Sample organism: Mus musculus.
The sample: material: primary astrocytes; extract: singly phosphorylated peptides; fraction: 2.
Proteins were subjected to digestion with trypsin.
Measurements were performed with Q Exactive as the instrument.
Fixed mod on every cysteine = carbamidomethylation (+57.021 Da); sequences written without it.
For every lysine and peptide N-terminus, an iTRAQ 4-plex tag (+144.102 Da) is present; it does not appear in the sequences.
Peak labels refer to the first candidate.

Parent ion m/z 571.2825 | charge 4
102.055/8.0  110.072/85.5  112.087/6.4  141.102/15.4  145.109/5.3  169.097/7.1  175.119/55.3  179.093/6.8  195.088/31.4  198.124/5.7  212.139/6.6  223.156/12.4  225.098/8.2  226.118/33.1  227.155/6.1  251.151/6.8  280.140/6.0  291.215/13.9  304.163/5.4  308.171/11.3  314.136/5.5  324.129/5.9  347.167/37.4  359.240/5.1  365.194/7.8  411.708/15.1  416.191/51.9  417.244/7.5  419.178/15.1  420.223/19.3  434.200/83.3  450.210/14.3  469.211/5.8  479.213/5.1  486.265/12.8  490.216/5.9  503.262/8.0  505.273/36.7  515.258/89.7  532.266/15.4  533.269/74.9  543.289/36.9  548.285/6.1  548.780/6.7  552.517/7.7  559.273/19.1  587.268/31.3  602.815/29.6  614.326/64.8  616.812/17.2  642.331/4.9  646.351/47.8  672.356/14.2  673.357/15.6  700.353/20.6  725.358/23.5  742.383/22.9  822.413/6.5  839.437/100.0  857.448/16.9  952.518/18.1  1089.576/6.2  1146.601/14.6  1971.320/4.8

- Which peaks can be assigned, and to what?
  175.119 is y1, 304.163 is y2, 417.244 is y3, 469.211 is y8^2, 347.167 is b2, 434.200 is b3, 533.269 is b4, 646.351 is b5, 548.285 is b10^2, 616.812 is b11^2, 673.357 is b12^2, 486.265 is y4-H3PO4, 543.289 is y5-H3PO4, 614.326 is y6-H3PO4, 742.383 is y7-H3PO4, 839.437 is y8-H3PO4, 420.223 is y8-H3PO4^2, 952.518 is y9-H3PO4, 1089.576 is y10-H3PO4, 1146.601 is y11-H3PO4, 642.331 is y12-H3PO4^2, 416.191 is b3-H2O, 515.258 is b4-H2O, 505.273 is a4, 141.102 is internal PA-CO, 169.097 is internal PA, 195.088 is internal HG, 198.124 is internal PQ-CO, 223.156 is internal HL-CO, 225.098 is internal SH, 226.118 is internal PQ, 251.151 is internal HL, 308.171 is internal GHL, 419.178 is internal SHGH, 450.210 is internal PASHG, 587.268 is internal PASHGH, 102.055 is E immonium, 110.072 is H immonium, 112.087 is R-NH3 immonium, 145.109 is intact tag

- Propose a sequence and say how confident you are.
  #1 SDSVLPASHGHLPQAGS(+79.97)LER [99%]

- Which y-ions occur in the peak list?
  y1, y2, y3 and y8.

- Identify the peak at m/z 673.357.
  You are looking at b12^2 at m/z 673.357, which corresponds to the first 12 residues (SDSVLPASHGHL), charge 2+.

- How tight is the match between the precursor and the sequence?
  The theoretical value, m/z 571.2816, yields a relative error of +1.5 ppm.

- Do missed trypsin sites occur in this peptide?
  It has none.